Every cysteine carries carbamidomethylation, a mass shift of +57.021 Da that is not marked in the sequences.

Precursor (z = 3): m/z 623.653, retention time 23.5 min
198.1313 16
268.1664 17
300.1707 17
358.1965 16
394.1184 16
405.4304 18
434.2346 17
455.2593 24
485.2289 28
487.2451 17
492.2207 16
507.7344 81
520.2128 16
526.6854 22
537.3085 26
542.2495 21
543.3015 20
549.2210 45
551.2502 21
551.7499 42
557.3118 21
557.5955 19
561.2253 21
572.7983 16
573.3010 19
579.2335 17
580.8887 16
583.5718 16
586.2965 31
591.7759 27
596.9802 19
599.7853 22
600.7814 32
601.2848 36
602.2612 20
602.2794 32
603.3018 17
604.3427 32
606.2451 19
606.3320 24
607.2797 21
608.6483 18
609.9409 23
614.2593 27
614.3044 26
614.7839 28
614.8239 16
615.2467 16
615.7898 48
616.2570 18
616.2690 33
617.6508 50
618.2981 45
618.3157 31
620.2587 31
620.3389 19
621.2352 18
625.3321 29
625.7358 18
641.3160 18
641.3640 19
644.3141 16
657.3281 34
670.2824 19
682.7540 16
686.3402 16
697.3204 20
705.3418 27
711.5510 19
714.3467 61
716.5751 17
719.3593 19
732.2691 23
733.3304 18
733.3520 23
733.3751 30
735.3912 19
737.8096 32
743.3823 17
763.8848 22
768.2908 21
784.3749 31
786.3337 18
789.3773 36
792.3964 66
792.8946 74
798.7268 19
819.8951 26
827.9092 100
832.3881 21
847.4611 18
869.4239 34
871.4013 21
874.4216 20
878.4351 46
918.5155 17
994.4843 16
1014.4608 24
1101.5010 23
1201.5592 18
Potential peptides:
- LTAGVNIVSPEHGQTSMK [0.99]
Modifications: none
Molecular formula: C79H133N23O27S
Explained intensity: 31%
What each peak is: 1014.4608 is y9, 507.7344 is y9 2+, 1101.5010 is y10, 551.2502 is y10 2+, 600.7814 is y11 2+, 657.3281 is y12 2+, 714.3467 is y13 2+, 763.8848 is y14 2+, 792.3964 is y15 2+, 827.9092 is y16 2+, 878.4351 is y17 2+, 542.2495 is y10-H2O 2+, 591.7759 is y11-H2O 2+, 705.3418 is y13-H2O 2+, 869.4239 is y17-H2O 2+, 268.1664 is b3-H2O, 617.6508 is prec-H2O 3+, 601.2848 is y11 2+ iso1, 792.8946 is y15 2+ iso1

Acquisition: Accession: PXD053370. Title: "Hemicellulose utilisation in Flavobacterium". Derived from Flavobacterium sp. F52. Sample conditions: strain: DSM2064 (UW101); material: whole cells; medium: minimal A medium with xyloglucan. Proteins were digested with trypsin. Instrument used: Orbitrap Fusion.